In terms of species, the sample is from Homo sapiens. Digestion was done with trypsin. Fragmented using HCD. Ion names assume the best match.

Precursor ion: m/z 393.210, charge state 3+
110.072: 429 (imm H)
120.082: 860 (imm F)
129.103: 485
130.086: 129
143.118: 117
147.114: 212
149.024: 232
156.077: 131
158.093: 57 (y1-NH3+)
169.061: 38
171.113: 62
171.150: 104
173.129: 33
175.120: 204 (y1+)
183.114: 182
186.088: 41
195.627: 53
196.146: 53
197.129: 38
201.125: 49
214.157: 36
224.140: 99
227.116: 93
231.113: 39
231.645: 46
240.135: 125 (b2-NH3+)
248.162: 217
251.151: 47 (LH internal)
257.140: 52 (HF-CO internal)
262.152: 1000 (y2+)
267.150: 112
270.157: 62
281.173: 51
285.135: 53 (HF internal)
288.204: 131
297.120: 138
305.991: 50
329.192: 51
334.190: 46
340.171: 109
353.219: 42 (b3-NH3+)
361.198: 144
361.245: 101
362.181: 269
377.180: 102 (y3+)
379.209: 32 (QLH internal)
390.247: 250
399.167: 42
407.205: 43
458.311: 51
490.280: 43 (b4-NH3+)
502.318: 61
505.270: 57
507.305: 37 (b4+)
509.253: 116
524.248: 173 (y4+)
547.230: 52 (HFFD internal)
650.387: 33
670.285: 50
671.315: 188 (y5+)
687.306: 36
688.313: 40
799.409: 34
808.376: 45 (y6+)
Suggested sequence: KQLHFFDSR, probability 0.99
PTMs: none; Elemental formula: C54H80N16O14; Monoisotopic mass: 1176.6040 Da; Explained intensity: 44%; Cleavages seen: 6 of 8; From protein: Solute carrier organic anion transporter family member 6A1 (SLCO6A1, Q86UG4); Precursor neutral mass: 1176.608 Da; Stretches of unproven order: K1-L3